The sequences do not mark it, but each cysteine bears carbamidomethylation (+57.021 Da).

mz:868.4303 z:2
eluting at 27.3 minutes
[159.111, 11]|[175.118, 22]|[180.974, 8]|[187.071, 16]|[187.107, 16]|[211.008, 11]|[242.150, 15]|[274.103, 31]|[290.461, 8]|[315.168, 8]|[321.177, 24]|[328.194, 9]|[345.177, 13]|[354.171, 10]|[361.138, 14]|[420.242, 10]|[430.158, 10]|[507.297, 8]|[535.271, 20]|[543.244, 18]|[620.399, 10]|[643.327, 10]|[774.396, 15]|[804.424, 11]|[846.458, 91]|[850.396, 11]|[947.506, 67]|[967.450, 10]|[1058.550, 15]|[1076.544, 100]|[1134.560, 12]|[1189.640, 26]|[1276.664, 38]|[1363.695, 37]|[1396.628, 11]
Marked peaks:
| m/z | ion |
|---|---|
| 1076.544 | y10 |
| 846.458 | y8 |
| 947.506 | y9 |
| 1276.664 | y12 |
| 1363.695 | y13 |
| 274.103 | internal SGE |
| 1189.640 | y11 |
| 321.177 | y3 |
| 535.271 | y5 |
| 187.107 | b2 |
| 187.071 | internal GE |
| 1058.550 | y10-H2O |
| 361.138 | internal SGES |
| 159.111 | a2 |
| 420.242 | y4 |
First choice: VSGESSLETPTIDVSSK (toss-up); VSGESSIETPTIDVSSK (toss-up)
Precursor neutral mass: 1734.846 Da

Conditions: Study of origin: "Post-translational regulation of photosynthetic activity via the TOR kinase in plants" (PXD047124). The sample analysed here came from Nicotiana benthamiana. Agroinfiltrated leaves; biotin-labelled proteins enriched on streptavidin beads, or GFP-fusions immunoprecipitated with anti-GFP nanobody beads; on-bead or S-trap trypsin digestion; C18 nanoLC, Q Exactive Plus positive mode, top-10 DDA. enzyme=trypsin. Fragmentation: HCD.